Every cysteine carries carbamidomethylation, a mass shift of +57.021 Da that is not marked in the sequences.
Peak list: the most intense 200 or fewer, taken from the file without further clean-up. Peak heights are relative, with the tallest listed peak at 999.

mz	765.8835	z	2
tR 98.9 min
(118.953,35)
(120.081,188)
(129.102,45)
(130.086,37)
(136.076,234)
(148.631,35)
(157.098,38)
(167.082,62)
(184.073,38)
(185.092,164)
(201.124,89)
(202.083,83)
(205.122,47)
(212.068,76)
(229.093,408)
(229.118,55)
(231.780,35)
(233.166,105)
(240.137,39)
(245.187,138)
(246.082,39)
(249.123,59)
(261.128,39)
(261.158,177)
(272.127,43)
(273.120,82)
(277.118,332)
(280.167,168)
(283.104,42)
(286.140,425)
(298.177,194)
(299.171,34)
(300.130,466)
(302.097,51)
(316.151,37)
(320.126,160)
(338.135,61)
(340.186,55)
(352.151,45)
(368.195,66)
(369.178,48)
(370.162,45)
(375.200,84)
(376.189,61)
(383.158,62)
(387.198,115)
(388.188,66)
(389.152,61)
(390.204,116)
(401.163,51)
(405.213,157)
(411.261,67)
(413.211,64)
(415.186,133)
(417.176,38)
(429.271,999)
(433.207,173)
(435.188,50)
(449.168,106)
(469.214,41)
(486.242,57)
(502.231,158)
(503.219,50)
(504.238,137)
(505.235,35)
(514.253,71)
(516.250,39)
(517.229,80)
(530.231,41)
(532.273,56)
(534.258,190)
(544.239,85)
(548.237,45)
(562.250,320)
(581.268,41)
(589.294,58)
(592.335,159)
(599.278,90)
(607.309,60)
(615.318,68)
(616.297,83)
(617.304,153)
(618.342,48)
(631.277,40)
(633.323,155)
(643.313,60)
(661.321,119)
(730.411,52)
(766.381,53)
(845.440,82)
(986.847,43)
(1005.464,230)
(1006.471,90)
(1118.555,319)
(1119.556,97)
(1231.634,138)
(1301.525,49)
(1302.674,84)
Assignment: NNAIICDLIENNK
Confidence: high, 99%
Chemical formula: C63H107N19O23S; Intensity explained: 27%; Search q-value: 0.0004; From protein: Unconventional myosin-Ib (myo1b, A0A8M1RIU5); Organism: Danio rerio; Observed mass: 1529.752 Da; Residues the ladder does not order: N12-K13
Annotation:
mz,ion
261.16,y2
375.20,y3
504.24,y4
730.41,y6
845.44,y7
1005.46,y8
1118.56,y9
1231.63,y10
1302.67,y11
229.09,b2
300.13,b3
413.21,b4
129.10,y1-H2O
130.09,y1-NH3
607.31,y10-H2O^2
212.07,b2-NH3
283.10,b3-NH3
299.17,int NAI
389.15,int ICD
502.23,int IICD
1006.47,y8 iso1
1119.56,y9 iso1

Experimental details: The sample under study is from Danio rerio. The protease used was trypsin. Instrument used: Orbitrap Exploris 480. Fragmentation used: HCD.